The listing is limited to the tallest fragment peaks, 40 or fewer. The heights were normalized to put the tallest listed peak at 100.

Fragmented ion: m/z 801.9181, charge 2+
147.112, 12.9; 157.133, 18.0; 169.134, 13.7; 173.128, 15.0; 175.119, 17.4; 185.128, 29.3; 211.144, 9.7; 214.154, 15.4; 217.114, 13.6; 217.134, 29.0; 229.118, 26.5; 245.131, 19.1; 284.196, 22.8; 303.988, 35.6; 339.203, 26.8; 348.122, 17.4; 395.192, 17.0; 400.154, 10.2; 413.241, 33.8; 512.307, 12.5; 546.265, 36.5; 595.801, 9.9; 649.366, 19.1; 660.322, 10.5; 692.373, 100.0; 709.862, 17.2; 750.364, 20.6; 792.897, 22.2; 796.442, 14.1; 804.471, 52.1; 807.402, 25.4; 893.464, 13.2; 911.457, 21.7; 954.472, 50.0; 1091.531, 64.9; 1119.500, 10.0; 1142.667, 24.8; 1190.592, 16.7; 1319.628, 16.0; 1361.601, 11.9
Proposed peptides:
  AIVEVHFDPTTAFR (0.99)
Theoretical neutral mass: 1601.8202 Da | Matched intensity: 62% | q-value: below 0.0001 | Species: Bos taurus | Precursor neutral mass: 1601.822 Da | Stretches of unproven order: A1-I2, P9-F13
Fragment annotation: 175.119: y1 +R | 692.373: y6 | 807.402: y7 +D | 954.472: y8 +F | 1091.531: y9 +H | 546.265: y9++ | 1190.592: y10 +V | 595.801: y10++ | 1319.628: y11 +E | 660.322: y11++ | 709.862: y12++ +V | 185.128: b2 +AI | 284.196: b3 +V | 413.241: b4 +E | 512.307: b5 +V | 649.366: b6 +H | 796.442: b7 +F | 911.457: b8 +D | 395.192: y7-H2O++ | 893.464: b8-H2O | 157.133: a2 | 229.118: int. VE

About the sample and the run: Sample: Bos taurus. The sample: material: testes parenchyma. Enzymatic digestion was performed using trypsin. For these measurements the instrument was Q Exactive and fragmentation was done by HCD.